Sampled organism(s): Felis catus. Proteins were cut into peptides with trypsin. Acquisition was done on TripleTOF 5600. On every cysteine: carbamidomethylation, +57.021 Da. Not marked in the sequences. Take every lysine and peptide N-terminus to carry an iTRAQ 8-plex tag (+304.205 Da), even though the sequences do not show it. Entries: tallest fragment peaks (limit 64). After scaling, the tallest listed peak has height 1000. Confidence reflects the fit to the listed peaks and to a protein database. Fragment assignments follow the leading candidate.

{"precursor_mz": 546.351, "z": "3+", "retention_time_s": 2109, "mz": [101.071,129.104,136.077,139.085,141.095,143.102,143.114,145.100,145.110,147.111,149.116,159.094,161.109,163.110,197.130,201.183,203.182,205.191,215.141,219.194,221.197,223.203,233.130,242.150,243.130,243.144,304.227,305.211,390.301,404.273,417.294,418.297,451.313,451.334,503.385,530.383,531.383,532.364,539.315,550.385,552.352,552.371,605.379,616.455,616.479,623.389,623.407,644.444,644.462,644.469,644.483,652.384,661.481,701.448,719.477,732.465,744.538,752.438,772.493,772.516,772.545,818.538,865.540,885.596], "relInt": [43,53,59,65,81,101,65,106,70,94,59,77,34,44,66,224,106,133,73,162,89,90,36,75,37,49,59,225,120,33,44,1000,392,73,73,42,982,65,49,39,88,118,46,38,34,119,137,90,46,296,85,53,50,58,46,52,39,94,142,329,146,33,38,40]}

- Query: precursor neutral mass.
  Subtract 1.00728 from the m/z and multiply the result by 3: 1636.031 Da.

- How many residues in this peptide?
  Peptide length = 9 residues.

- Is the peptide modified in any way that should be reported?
  No modification to report.

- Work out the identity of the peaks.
  101.071 = immonium Q, 242.150 = internal-LQ, 305.211 = tag ion, 390.301 = a1, 418.297 = b1, 451.313 = y1, 503.385 = a2, 531.383 = b2, 552.371 = y2, 616.479 = a3, 623.407 = y3, 644.462 = b3, 752.438 = y4, 772.516 = b4, 865.540 = y5, 885.596 = b5

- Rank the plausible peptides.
  LLLQLEATK
ID confidence: 0.99